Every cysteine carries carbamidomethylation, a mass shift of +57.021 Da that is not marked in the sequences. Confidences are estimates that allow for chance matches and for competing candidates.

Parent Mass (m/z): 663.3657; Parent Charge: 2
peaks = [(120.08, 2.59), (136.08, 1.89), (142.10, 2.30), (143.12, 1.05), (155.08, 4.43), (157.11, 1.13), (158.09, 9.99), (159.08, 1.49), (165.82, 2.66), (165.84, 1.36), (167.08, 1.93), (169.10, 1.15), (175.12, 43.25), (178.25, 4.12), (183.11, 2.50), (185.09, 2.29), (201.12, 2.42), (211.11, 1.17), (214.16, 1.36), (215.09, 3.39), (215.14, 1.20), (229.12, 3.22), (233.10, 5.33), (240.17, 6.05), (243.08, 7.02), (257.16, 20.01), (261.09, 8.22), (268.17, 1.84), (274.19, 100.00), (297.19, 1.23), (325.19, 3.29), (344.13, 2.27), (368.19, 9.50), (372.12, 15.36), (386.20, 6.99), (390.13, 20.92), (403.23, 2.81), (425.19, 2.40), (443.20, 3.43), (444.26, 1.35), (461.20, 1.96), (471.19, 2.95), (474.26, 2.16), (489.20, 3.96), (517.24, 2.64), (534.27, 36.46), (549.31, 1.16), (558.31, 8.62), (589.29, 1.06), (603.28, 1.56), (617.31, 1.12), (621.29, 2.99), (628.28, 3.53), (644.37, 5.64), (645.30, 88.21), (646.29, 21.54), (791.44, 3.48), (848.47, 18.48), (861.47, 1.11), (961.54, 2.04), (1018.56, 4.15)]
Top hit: [Gln->pyro-Glu]-QVPGIGFGLGLER 0.99
Modifications: cyclisation to pyroglutamate on the N-terminus | Calculated monoisotopic mass: 1324.7139 Da | Error: +2.2 ppm | Explained intensity: 20% | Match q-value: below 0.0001 | Precursor neutral mass: 1324.717 Da | Order not shown by the fragments: Q1-V2, G8-L9, G10-E12
Fragment matches:
* 120.08 = imm(F)
* 157.11 = y1-18
* 158.09 = y1-17
* 175.12 = y1
* 183.11 = a2
* 211.11 = b2
* 474.26 = y4
* 549.31 = y11-18^2
* 558.31 = y11^2
* 644.37 = y6
* 791.44 = y7
* 848.47 = y8
* 961.54 = y9
* 1018.56 = y10

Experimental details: Sample source (organism): Moorella thermoacetica ATCC 39073. Sample conditions: strain: ATCC 39073. The proteins underwent trypsin digestion. The measurements used Orbitrap Fusion Lumos as the mass spectrometer and HCD for fragmentation.